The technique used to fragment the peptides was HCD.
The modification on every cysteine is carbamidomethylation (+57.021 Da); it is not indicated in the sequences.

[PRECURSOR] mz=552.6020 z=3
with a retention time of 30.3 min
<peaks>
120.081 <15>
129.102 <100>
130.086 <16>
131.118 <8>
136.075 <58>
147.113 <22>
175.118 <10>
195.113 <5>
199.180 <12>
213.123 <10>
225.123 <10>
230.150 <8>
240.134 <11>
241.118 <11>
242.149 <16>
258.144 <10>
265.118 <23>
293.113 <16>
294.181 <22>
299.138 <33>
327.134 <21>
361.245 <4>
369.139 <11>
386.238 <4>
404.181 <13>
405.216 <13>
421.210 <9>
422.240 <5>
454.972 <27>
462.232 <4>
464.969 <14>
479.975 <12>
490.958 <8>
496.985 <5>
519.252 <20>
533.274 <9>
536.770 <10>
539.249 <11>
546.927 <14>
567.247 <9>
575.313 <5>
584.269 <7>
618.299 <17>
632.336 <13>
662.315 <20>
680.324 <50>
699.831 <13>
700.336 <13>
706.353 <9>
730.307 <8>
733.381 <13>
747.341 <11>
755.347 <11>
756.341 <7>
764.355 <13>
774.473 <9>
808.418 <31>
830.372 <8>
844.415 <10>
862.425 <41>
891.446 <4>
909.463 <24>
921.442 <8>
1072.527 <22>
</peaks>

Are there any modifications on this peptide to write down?
No modifications to list.

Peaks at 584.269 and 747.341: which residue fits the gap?
The residue matching the gap of 163.072 is tyrosine (Y), residue mass 163.063.

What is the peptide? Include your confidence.
KEYYYTKEEQFK [confident, 99%]

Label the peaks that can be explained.
147.113 (y1), 294.181 (y2), 422.240 (y3), 680.324 (y5), 808.418 (y6), 909.463 (y7), 1072.527 (y8), 536.770 (y8++), 618.299 (y9++), 699.831 (y10++), 764.355 (y11++), 258.144 (b2), 421.210 (b3), 584.269 (b4), 747.341 (b5), 755.347 (b11++), 129.102 (y1-H2O), 130.086 (y1-NH3), 405.216 (y3-NH3), 533.274 (y4-H2O), 662.315 (y5-H2O), 891.446 (y7-H2O), 240.134 (b2-H2O), 241.118 (b2-NH3), 404.181 (b3-NH3), 567.247 (b4-NH3), 730.307 (b5-NH3), 830.372 (b6-H2O), 230.150 (a2), 546.927 (precursor-NH3+++), 265.118 (YT internal), 293.113 (EY internal), 299.138 (YY-CO internal), 327.134 (YY internal), 120.081 (imm F), 136.075 (imm Y), 700.336 (y10++ isotope)

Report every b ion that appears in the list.
b2, b3, b4, b5 and b11.

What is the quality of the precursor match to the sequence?
By calculation the m/z is 552.6032, which means an error of -2.2 ppm.

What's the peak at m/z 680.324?
The annotation at m/z 680.324 is y5, which stands for the last 5 residues (EEQFK), charge 1+.

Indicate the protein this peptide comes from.
COP9 signalosome complex subunit 6 (COPS6, Q7L5N1), residues 102 to 113.